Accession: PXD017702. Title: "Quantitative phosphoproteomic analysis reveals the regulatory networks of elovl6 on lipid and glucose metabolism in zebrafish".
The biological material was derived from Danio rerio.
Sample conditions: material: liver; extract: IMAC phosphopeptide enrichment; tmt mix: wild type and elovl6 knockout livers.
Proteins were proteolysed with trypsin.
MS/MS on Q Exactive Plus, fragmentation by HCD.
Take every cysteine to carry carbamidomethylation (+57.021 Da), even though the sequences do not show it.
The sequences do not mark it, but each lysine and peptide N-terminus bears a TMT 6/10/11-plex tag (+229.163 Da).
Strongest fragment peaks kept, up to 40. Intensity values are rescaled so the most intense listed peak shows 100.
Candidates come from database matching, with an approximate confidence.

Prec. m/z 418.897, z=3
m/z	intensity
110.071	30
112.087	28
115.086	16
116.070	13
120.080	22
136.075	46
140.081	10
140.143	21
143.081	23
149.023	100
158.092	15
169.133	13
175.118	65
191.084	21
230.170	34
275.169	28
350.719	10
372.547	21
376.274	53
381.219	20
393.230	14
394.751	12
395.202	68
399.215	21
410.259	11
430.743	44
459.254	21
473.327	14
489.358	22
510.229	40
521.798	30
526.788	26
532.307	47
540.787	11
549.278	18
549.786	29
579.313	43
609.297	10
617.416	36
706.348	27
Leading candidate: YRPVDGYR
Est. probability: 99%
Formula: C54[13C]4H88N15[15N]O15
Monoisotopic mass: 1253.6720 Da
Cleavages seen: 7 of 7
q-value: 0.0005
Protein match: Catenin delta-1 isoform X1 (ctnnd1, A0A8M9Q686)
Protein positions: 209-216
Observed mass: 1253.669 Da
Fragment annotation: y(1) +R (175.12), y(3) +GY (395.20), y(4) +D (510.23), y(5) +V (609.30), y(6) +P (706.35), b(1) +Y (393.23), b(2)^2+ +R (275.17), b(5)^2+ +PVD (430.74), b(6)^2+ +G (459.25), b(7)^2+ +Y (540.79), y(1)-NH3 (158.09), b(2)-NH3 (532.31), immonium R-NH3 (112.09), immonium Y (136.08), cleaved tag (230.17)